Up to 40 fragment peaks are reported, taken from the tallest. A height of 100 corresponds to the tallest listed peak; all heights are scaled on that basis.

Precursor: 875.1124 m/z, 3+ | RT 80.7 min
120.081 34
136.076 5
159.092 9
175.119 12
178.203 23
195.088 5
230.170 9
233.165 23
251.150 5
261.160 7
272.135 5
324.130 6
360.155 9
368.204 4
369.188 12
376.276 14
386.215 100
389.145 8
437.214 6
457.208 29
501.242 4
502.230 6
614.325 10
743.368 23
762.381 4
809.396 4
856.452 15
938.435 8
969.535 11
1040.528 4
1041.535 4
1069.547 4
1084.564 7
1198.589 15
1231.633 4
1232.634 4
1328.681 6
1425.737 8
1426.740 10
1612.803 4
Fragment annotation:
mz,ion
175.119,y1 +R
386.215,y3 +PN
501.242,y4 +D
614.325,y5 +L
743.368,y6 +E
856.452,y7 +I
969.535,y8 +L
1084.564,y9 +D
1231.633,y10 +F
1328.681,y11 +P
1425.737,y12 +P
261.160,b2 +FL
762.381,b6
1069.547,b9 +LHG
1198.589,b10 +E
272.135,y2-NH3
368.204,y3-H2O
369.188,y3-NH3
233.165,a2
195.088,internal HG
251.150,internal LH
324.130,internal HGE
360.155,internal PFD
389.145,internal SDW
437.214,internal LHGE
457.208,internal PPFD
502.230,internal LSDW
120.081,imm F
159.092,imm W
1232.634,y10 M+1
1426.740,y12 M+1
Peptide call: FLSDWILHGEPPFDLIELDPNR
Certainty: almost certain
Mods: none | Molecular formula: C123H179N29O35 | Precursor error: +1.3 ppm | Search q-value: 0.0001

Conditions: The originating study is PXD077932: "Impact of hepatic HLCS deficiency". Biological source: Mus musculus. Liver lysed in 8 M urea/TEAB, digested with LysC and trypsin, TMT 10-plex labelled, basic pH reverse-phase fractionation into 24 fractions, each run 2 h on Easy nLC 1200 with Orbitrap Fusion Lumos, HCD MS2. Experimental condition: run type: fraction series; material: liver; genotype: Hlcs floxed; time: 24 h fasted; tmt mix: eGFP-injected control and iCre-injected Hlcs liver knockout; fraction: 6. Protease for the digest: trypsin. The spectra come from Orbitrap Fusion Lumos, and fragmentation was by HCD.